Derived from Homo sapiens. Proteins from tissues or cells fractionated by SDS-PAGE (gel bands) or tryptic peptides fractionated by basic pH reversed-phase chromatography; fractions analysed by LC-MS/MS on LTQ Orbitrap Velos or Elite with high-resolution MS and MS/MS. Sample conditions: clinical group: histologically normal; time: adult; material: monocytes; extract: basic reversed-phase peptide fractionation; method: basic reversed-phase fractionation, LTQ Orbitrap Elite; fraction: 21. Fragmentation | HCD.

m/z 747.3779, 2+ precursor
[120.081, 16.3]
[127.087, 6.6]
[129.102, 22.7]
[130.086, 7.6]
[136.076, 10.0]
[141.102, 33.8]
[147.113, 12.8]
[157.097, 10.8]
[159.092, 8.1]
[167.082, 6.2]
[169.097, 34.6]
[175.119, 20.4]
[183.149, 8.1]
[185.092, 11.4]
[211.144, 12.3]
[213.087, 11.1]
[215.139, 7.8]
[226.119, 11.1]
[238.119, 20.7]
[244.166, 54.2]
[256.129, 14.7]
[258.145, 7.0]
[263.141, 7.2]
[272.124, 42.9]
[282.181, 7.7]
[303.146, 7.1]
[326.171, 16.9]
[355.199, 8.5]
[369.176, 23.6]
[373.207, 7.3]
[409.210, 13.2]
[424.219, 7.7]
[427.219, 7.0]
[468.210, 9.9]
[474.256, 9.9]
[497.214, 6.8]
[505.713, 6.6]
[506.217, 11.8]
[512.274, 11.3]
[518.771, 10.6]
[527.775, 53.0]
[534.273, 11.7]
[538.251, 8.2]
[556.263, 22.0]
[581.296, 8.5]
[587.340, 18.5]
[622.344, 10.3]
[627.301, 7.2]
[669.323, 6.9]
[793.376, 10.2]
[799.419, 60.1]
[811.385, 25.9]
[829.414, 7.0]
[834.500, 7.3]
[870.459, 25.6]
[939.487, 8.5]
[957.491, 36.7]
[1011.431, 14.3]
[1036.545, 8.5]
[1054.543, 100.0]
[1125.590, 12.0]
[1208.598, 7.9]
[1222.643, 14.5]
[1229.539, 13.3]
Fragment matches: 1054.543 is y10, 799.419 is y7, 244.166 is y2, 527.775 is y10 2+, 272.124 is b2, 957.491 is y9, 169.097 is internal PA, 141.102 is internal PA-CO, 870.459 is y8, 369.176 is b3, 129.102 is y1-H2O, 556.263 is internal PDLTE, 238.119 is internal APS-H2O, 587.340 is y5, 326.171 is internal PDL, 256.129 is internal APS, 1222.643 is y12, 147.113 is y1, 211.144 is internal LP, 185.092 is internal PS, 213.087 is internal PD, 157.097 is internal PS-CO, 518.771 is y10-H2O 2+, 474.256 is y4, 468.210 is internal PSAPD, 355.199 is y3-H2O, 939.487 is y9-H2O, 581.296 is internal PSAPDL, 183.149 is internal LP-CO, 215.139 is internal LT, 424.219 is internal PAPSA, 282.181 is internal LPA, 130.086 is y1-NH3, 373.207 is y3, 427.219 is y8-NH3 2+, 167.082 is internal PS-H2O
First choice: [Carbamyl]-DLPAPSAPDLTEPK - almost certain
PTMs: carbamylation on the N-terminus
Molecular formula: C65H104N16O24
Theoretical neutral mass: 1492.7409 Da
Error: +0.2 ppm
Protein match: Glucosidase 2 subunit beta (PRKCSH, P14314)
Organism: Homo sapiens
Measured neutral mass: 1492.741 Da